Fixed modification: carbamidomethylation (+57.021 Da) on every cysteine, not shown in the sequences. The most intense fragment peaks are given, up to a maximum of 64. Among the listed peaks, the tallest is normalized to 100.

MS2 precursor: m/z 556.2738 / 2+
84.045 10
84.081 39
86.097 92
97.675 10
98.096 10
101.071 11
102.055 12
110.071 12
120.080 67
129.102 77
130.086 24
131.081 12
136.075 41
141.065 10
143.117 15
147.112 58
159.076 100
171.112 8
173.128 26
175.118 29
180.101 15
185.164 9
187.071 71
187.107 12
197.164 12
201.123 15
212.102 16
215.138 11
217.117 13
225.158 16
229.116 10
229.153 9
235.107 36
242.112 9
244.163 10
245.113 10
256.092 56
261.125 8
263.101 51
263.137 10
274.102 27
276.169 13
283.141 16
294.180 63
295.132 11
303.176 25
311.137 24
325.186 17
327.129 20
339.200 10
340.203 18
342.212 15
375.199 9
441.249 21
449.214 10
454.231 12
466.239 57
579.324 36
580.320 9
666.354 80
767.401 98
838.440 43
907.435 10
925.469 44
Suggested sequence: DASATSIYGAR - confident, 99%
Elemental formula: C46H74N14O18 | Error: +2.2 ppm | Bonds covered: 8 of 10 | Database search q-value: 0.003 | Order not fixed by the main ion series: D1-A2, G9-A10
Annotated peaks:
84.045 10 ?
84.081 39 ?
86.097 92 imm L/I
97.675 10 ?
98.096 10 ?
101.071 11 ?
102.055 12 ?
110.071 12 ?
120.080 67 ?
129.102 77 ?
130.086 24 ?
131.081 12 ?
136.075 41 imm Y
141.065 10 ?
143.117 15 ?
147.112 58 ?
159.076 100 a(2)
171.112 8 ?
173.128 26 int(SI-CO)
175.118 29 y(1)
180.101 15 ?
185.164 9 ?
187.071 71 b(2)
187.107 12 ?
197.164 12 ?
201.123 15 int(SI)
212.102 16 ?
215.138 11 ?
217.117 13 ?
225.158 16 ?
229.116 10 ?
229.153 9 ?
235.107 36 ?
242.112 9 ?
244.163 10 ?
245.113 10 ?
256.092 56 b(3)-H2O
261.125 8 ?
263.101 51 ?
263.137 10 ?
274.102 27 b(3)
276.169 13 ?
283.141 16 ?
294.180 63 ?
295.132 11 ?
303.176 25 y(3)
311.137 24 ?
325.186 17 ?
327.129 20 b(4)-H2O
339.200 10 ?
340.203 18 ?
342.212 15 ?
375.199 9 y(7)-H2O++
441.249 21 ?
449.214 10 y(4)-NH3
454.231 12 y(9)-H2O++
466.239 57 y(4)
579.324 36 y(5)
580.320 9 ?
666.354 80 y(6)
767.401 98 y(7)
838.440 43 y(8)
907.435 10 ?
925.469 44 y(9)

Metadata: Proteolysis: trypsin. The peptide ions were fragmented by HCD; the mass spectrometer was Q Exactive Plus.